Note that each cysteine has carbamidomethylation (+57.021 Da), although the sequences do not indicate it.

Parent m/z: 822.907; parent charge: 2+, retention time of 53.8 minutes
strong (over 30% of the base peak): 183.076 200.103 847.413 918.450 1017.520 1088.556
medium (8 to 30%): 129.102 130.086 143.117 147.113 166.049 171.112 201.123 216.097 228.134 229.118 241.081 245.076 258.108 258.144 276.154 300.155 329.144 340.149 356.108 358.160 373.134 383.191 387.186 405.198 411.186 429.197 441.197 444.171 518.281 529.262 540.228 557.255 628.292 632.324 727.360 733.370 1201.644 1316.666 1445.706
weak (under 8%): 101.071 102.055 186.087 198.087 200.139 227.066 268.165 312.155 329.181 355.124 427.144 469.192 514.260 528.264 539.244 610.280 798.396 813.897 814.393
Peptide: AQEDLAVANTNLEEK (99%)
PTMs: none
Molecular formula: C68H113N19O28
Calculated monoisotopic mass: 1643.8002 Da
Intensity explained: 90%
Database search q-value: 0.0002
Neutral mass: 1643.799 Da
Stretches of unproven order: A1-Q2
Peak labels: 147.113 y(1); 276.154 y(2); 405.198 y(3); 518.281 y(4); 632.324 y(5); 733.370 y(6); 847.413 y(7); 918.450 y(8); 1017.520 y(9); 1088.556 y(10); 1201.644 y(11); 1316.666 y(12); 1445.706 y(13); 200.103 b(2); 329.144 b(3); 444.171 b(4); 557.255 b(5); 628.292 b(6); 727.360 b(7); 798.396 b(8); 129.102 y(1)-H2O; 130.086 y(1)-NH3; 258.144 y(2)-H2O; 387.186 y(3)-H2O; 183.076 b(2)-NH3; 427.144 b(4)-NH3; 539.244 b(5)-H2O; 540.228 b(5)-NH3; 610.280 b(6)-H2O; 529.262 a(5); 813.897 parent-H2O^2+; 814.393 parent-NH3^2+; 143.117 int. AV-CO; 171.112 int. AV; 186.087 int. AN; 198.087 int. NT-H2O; 200.139 int. NL-CO; 201.123 int. DL-CO; 216.097 int. NT; 227.066 int. ED-H2O; 228.134 int. NL; 229.118 int. DL; 245.076 int. ED; 258.108 int. QE; 300.155 int. DLA; 329.181 int. TNL; 340.149 int. EDL-H2O; 355.124 int. QED-H2O; 358.160 int. EDL; 373.134 int. QED; 429.197 int. EDLA; 101.071 immonium Q; 102.055 immonium E

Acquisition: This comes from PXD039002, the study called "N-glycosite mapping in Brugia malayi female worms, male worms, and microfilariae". Organism of origin: Brugia malayi. The study maps N-linked glycosylation sites across the proteome of the filarial parasite Brugia malayi at three host stages: adult female worms, adult male worms and microfilariae. Tryptic peptides were deglycosylated with PNGase F in 18O water, either without enrichment (total) or after Fbs1-GYR enrichment of N-glycopeptides. Each stage sample was a pooled lysate analysed in technical triplicate. Sample conditions: material: whole worms; time: adult female; treatment: PNGase F deglycosylation in 18O water; extract: total tryptic peptides (no enrichment). The protease here was trypsin. Instrument: Q Exactive, HCD.